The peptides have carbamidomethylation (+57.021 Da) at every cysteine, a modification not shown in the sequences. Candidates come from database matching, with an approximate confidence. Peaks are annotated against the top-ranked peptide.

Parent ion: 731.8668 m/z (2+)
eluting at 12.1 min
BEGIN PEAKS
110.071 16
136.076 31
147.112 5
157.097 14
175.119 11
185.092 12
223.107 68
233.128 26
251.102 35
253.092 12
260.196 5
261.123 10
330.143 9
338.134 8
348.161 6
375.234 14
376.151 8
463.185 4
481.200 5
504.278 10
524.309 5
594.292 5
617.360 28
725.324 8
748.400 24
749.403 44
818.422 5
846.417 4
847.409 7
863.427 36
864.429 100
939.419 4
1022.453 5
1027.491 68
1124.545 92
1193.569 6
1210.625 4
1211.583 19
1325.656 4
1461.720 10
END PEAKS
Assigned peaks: y1 (147.112); y2 (260.196); y4 (524.309); y10 (1210.625); y11 (1325.656); b2 (253.092); b4 (481.200); b5 (594.292); b6 (725.324); b8 (939.419); b3-H2O (348.161); b4-H2O (463.185); b9-H2O (1022.453); Imm-H (110.071); Imm-Y (136.076)
Proposed peptide: HDLDLMVDTYIK
Estimated probability: 99%
Formula: C65H103N15O21S; Calculated mass: 1461.7174 Da; Error: +1.1 ppm; Cleavages seen: 8 of 11; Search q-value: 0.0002; Observed mass: 1461.719 Da; Order taken from the database: L3-D4, V7-D8, T9-Y10

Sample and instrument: The peptides result from digestion with trypsin. The mass spectrometer used for acquisition was Orbitrap Fusion Lumos.